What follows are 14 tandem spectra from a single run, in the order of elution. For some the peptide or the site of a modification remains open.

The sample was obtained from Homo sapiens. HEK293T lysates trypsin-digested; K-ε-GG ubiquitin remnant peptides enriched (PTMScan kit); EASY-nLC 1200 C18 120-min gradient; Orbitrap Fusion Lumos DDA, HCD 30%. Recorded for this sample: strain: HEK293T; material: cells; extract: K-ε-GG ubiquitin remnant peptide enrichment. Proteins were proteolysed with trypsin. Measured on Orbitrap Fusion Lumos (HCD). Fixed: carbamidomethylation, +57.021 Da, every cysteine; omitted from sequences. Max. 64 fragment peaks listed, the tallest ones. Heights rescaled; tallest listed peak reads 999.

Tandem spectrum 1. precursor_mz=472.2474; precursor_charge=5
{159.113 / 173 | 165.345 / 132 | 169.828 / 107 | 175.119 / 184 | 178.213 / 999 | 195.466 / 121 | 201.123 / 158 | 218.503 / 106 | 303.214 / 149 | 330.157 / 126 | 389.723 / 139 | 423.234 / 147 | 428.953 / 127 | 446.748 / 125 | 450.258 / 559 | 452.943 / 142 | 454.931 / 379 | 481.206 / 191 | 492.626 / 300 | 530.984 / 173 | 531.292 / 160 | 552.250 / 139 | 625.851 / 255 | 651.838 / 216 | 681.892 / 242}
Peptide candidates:
* DLHDANTDLIGRHPK[GG]QEKR [moderate, 80%]
* DLHDANTDLIGRHPKQEK[GG]R [very low, 5%]
The fragments leave the site open.
Peak identities (first sequence): 175.119: y1+ | 201.123: a2+ | 303.214: y2+ | 450.258: y6++ | 454.931: y10+++ | 481.206: b4+ | 492.626: y11+++ | 681.892: y10++

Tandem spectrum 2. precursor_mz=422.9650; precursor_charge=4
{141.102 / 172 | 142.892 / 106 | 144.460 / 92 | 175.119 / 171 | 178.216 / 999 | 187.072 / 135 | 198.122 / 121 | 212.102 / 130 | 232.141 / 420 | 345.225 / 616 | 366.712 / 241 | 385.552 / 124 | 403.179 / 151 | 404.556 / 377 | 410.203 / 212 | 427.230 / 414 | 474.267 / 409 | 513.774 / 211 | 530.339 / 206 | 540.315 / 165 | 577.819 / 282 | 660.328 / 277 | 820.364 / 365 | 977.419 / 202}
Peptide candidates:
* KSPNLSK[GG]CGEELGR [very high, 99%]
Peak identities: 175.119: y1+ | 187.072: int. GE | 198.122: b2-H2O+ | 212.102: int. PN | 232.141: y2+ | 345.225: y3+ | 403.179: int. K[GG]C | 410.203: b4-NH3+ | 427.230: b4+ | 474.267: y4+ | 540.315: b5+ | 660.328: y6+ | 820.364: y7+

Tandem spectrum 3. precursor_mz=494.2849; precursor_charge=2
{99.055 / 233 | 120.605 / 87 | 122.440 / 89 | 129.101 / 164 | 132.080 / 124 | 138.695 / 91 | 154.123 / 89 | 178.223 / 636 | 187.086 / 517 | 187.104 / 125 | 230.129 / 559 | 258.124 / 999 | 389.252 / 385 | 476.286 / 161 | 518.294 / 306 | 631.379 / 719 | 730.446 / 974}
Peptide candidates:
* AWVLEK[GG]K [high, 95%]
Peak identities: 129.101: y1-H2O+ | 230.129: a2+ | 258.124: b2+ | 389.252: y2+ | 518.294: y3+ | 631.379: y4+ | 730.446: y5+

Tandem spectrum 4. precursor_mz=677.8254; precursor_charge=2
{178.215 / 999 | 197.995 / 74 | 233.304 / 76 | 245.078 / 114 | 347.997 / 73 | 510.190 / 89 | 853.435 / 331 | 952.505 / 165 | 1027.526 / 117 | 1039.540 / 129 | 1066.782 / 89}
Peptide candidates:
* DEASVYK[GG]ICR [high, 90%]
Peak identities: 245.078: b2+ | 853.435: y5+ | 952.505: y6+ | 1039.540: y7+

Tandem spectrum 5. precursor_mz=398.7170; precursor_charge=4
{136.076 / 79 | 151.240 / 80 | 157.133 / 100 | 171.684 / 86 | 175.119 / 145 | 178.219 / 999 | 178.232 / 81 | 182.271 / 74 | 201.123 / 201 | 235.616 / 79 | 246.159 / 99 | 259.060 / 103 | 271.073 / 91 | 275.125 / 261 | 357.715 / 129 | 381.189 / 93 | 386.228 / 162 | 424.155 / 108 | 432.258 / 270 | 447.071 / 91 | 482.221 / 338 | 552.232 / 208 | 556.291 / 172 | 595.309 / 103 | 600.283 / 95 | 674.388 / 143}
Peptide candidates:
* HWGGNVLGPK[GG]SVAR [high, 90%]
Peak identities: 175.119: y1+ | 246.159: y2+ | 386.228: y6++ | 432.258: y4+ | 552.232: b5+ | 674.388: y5+

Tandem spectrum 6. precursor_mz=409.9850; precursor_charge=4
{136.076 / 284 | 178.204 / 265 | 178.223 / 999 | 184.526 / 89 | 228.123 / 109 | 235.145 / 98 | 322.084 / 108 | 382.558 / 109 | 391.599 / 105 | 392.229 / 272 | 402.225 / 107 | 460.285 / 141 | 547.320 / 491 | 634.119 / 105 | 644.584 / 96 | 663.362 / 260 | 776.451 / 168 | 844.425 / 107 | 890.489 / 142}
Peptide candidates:
* YVRPFLNSISK[GG]AK [high, 90%]
Peak identities: 136.076: Imm-Y | 235.145: a2+ | 460.285: y3+ | 547.320: y4+ | 663.362: b5+ | 776.451: b6+ | 890.489: b7+

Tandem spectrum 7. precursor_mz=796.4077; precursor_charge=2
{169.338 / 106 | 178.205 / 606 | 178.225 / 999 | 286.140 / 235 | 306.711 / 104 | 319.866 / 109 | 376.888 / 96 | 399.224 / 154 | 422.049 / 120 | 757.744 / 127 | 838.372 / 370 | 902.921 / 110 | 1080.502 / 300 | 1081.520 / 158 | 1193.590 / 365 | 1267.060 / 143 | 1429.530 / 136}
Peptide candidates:
* ADVILK[GG]YNADEAR [high, 90%]
Peak identities: 286.140: b3+ | 399.224: b4+ | 838.372: y7+ | 1080.502: y8+ | 1193.590: y9+

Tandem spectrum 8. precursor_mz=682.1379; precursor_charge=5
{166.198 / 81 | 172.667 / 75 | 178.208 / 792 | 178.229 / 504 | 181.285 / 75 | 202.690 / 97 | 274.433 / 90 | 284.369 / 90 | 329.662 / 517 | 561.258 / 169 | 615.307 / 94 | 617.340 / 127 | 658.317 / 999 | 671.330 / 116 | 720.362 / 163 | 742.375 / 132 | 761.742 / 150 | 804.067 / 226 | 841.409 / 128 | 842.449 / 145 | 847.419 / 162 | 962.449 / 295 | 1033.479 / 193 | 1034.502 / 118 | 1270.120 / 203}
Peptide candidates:
* DGGDK[GG]KEPTQAVVEEQVLDKEEPLPEEQR [very low, 30%]
* DGGDKK[GG]EPTQAVVEEQVLDKEEPLPEEQR [very low, 20%]
* DGGDKKEPTQAVVEEQVLDK[GG]EEPLPEEQR [very low, 5%]
The fragments leave the site open.
Peak identities (first sequence): 329.662: y5++ | 561.258: y4+ | 615.307: int. DK[GG]KE | 658.317: y5+ | 720.362: b13++ | 804.067: b21+++ | 1270.120: b22++

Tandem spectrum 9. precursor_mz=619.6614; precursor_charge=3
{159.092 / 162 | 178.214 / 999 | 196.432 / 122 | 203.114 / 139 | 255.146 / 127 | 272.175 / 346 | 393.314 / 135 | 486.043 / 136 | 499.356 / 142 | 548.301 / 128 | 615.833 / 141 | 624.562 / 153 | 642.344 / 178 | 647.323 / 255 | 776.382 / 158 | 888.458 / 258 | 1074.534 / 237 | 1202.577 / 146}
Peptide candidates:
* WLLK[GG]QGELQQMSGPK [high, 90%]
Peak identities: 159.092: Imm-W | 272.175: a2+ | 647.323: y6+ | 888.458: y8+ | 1074.534: y10+ | 1202.577: y11+

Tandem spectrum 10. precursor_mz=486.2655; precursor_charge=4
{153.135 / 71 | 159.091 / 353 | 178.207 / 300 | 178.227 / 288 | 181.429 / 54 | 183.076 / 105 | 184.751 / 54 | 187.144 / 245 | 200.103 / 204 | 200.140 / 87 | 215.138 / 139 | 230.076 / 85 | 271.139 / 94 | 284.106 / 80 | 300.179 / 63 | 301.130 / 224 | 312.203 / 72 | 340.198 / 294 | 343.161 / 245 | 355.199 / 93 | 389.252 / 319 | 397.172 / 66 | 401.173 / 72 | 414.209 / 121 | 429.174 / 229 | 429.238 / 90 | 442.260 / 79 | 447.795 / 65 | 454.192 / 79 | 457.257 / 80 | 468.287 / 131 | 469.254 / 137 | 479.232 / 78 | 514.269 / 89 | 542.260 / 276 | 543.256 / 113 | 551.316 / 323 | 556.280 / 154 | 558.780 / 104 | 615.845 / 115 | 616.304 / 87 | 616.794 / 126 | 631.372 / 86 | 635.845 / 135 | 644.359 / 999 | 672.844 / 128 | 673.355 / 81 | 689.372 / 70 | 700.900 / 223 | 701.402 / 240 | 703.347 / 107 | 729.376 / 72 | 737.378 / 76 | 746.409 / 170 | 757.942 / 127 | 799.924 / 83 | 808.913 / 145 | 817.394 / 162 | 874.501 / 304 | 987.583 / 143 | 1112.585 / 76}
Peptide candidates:
* AQNDLIWNIKDELK[GG]K [high, 95%]
Peak identities: 159.091: Imm-W | 183.076: b2-NH3+ | 200.103: b2+ | 230.076: int. ND | 301.130: int. WN | 343.161: int. NDL | 389.252: y2+ | 429.174: b4+ | 429.238: y6-NH3++ | 542.260: b5+ | 551.316: y8++ | 631.372: y4+ | 635.845: y9-NH3++ | 644.359: y9++ | 700.900: y10++ | 701.402: y10++ iso1 | 729.376: y5-NH3+ | 746.409: y5+ | 874.501: y6+ | 987.583: y7+

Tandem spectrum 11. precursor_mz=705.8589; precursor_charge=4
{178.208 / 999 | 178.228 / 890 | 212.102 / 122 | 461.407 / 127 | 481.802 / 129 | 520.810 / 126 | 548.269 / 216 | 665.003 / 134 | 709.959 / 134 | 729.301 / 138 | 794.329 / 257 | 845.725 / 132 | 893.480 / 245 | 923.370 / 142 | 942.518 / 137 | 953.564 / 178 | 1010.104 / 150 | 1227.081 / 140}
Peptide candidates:
* K[GG]LNVTEQEKIDKLMIEMDGTENK [very low, 25%]
* KLNVTEQEK[GG]IDKLMIEMDGTENK [very low, 20%]
* KLNVTEQEKIDK[GG]LMIEMDGTENK [very low, 15%]
The fragments leave the site open.
Peak identities (first sequence): 548.269: y5+ | 794.329: y7+ | 923.370: y8+

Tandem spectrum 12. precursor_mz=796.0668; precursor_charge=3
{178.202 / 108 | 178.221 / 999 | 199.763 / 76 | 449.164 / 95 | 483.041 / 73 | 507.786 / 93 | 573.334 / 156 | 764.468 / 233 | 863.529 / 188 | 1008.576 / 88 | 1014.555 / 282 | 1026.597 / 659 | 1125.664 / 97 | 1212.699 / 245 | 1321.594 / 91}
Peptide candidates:
* FQYCVAVGAQTFPSVSAPSK[GG]K [low, 45%]
* FQYCVAVGAQTFPSVSAPSKK[GG] [very low, 10%]
The fragments leave the site open.
Peak identities (first sequence): 507.786: y9++ | 573.334: y4+ | 1014.555: y9+

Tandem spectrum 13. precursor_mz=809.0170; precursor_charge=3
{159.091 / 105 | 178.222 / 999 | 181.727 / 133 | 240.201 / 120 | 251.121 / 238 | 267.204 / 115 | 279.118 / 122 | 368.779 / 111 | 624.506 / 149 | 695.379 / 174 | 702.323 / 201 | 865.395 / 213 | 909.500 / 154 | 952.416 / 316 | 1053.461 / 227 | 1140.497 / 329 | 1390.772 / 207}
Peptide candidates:
* MFYK[GG]DWWNSTSYSNYYR [high, 90%]
Peak identities: 159.091: Imm-W | 251.121: y3++ | 279.118: b2+ | 702.323: y5+ | 865.395: y6+ | 952.416: y7+ | 1053.461: y8+ | 1140.497: y9+

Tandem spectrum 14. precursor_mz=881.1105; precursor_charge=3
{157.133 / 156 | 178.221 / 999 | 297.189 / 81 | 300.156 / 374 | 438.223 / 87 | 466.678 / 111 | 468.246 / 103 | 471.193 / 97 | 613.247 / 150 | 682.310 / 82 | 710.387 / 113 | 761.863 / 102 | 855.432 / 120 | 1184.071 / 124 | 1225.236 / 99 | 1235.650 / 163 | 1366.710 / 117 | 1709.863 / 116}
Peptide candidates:
* AIDIYEQVGTNAMDSPLLK[GG]YSAK [high, 90%]
Peak identities: 157.133: a2+ | 300.156: b3+ | 468.246: y4+ | 710.387: y5+ | 855.432: y15++ | 1235.650: y10+ | 1366.710: y11+ | 1709.863: y15+